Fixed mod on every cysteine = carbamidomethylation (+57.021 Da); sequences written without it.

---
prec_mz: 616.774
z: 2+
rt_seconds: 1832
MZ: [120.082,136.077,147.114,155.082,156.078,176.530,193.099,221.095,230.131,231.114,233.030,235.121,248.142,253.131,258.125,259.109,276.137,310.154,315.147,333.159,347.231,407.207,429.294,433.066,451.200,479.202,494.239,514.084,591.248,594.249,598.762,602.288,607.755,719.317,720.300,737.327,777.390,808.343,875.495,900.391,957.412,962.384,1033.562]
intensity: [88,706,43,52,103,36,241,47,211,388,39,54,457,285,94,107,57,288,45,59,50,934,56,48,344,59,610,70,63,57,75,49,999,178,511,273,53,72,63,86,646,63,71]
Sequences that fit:
1) QFGYQDSPGPH: almost certain
Mods: none; Molecular formula: C55H73N15O18; Calculated mass: 1231.5258 Da; Matched intensity: 67%; Backbone bonds with an ion: 8 of 10; Observed mass: 1231.533 Da
Fragment assignments: 156.078 y1; 253.131 y2; 310.154 y3; 407.207 y4; 494.239 y5; 737.327 y7; 900.391 y8; 957.412 y9; 276.137 b2; 333.159 b3; 235.121 y2-H2O; 719.317 y7-H2O; 720.300 y7-NH3; 258.125 b2-H2O; 259.109 b2-NH3; 315.147 b3-H2O; 248.142 a2; 155.082 internal-PG; 193.099 internal-GY-CO; 221.095 internal-GY; 120.082 imm. F; 136.077 imm. Y

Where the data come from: Origin (species): Homo sapiens. Precursors were fragmented using HCD.